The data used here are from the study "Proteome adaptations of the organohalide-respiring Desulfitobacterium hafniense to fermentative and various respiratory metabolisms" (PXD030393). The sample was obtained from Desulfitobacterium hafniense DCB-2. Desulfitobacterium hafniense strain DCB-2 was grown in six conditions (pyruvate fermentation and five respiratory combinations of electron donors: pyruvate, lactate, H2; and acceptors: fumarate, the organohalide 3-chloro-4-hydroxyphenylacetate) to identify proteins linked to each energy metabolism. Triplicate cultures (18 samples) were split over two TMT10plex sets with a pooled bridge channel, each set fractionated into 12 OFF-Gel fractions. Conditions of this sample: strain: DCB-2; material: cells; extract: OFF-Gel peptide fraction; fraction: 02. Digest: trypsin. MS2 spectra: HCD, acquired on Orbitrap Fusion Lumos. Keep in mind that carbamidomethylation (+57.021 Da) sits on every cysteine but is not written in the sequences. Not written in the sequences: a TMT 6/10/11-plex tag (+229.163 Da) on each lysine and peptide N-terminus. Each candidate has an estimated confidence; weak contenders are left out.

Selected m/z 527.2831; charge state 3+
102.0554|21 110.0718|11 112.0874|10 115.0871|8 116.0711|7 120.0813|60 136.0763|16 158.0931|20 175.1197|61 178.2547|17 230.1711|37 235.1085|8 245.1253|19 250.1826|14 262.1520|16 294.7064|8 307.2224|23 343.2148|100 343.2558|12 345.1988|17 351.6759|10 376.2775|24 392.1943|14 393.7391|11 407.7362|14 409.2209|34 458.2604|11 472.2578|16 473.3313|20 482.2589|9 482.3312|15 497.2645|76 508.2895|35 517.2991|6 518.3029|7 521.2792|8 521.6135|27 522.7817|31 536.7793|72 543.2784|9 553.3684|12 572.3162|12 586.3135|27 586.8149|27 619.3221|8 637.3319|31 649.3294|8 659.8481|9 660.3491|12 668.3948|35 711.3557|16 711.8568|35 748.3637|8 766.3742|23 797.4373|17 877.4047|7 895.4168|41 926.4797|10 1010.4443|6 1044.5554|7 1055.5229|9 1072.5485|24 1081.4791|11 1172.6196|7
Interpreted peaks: 175.1197 -> y1, 262.1520 -> y2, 409.2209 -> y3, 508.2895 -> y4, 637.3319 -> y5, 766.3742 -> y6, 895.4168 -> y7, 1010.4443 -> y8, 1081.4791 -> y9, 343.2558 -> b1, 250.1826 -> b2^2, 343.2148 -> b4^2, 407.7362 -> b5^2, 472.2578 -> b6^2, 1072.5485 -> b7, 536.7793 -> b7^2, 586.3135 -> b8^2, 659.8481 -> b9^2, 158.0931 -> y1-NH3, 245.1253 -> y2-NH3, 392.1943 -> y3-NH3, 619.3221 -> y5-H2O, 748.3637 -> y6-H2O, 877.4047 -> y7-H2O, 482.3312 -> b2-NH3, 553.3684 -> b3-NH3, 668.3948 -> b4-NH3, 797.4373 -> b5-NH3, 926.4797 -> b6-NH3, 1055.5229 -> b7-NH3, 1044.5554 -> a7, 521.2792 -> p-H2O^3, 235.1085 -> int. FS, 102.0554 -> immonium E, 112.0874 -> immonium R-NH3, 120.0813 -> immonium F, 230.1711 -> intact tag, 586.8149 -> b8^2 M+1, 660.3491 -> b9^2 M+1
Leading candidate: IRADEEEVFSR (99%)
Chemical formula: C65[13C]4H111N18[15N]O23; Monoisotopic mass: 1578.8205 Da; Precursor error: +4.4 ppm; Intensity explained: 68%; Bond coverage: 10 of 10; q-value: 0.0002; From protein: Capsule synthesis protein CapA domain-containing protein (Dhaf_0820, B8FWZ7); Organism: Desulfitobacterium hafniense; Precursor neutral mass: 1578.827 Da